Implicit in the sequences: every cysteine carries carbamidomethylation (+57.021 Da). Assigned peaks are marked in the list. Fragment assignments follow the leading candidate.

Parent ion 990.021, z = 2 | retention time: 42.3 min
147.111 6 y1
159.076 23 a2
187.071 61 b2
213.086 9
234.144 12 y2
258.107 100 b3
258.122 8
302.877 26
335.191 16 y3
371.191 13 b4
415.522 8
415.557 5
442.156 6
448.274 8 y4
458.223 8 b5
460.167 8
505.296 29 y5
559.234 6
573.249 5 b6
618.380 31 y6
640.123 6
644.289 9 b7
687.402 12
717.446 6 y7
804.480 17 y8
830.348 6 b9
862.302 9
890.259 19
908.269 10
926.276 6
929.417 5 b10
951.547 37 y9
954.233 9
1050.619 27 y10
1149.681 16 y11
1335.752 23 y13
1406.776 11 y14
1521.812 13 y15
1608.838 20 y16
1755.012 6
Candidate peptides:
  DAALSDAGEVVFSVLGLTSK	high, 99%
PTMs: none | Molecular formula: C87H143N21O31 | Intensity explained: 77% | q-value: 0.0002 | Protein match: Obscurin (Obscn, A2AAJ9) | Protein positions: 3230-3249 | Measured neutral mass: 1978.027 Da

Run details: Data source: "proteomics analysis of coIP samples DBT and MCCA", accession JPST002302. Derived from Mus musculus. Proteins were digested with trypsin. Spectra from Q Exactive, fragmentation method HCD.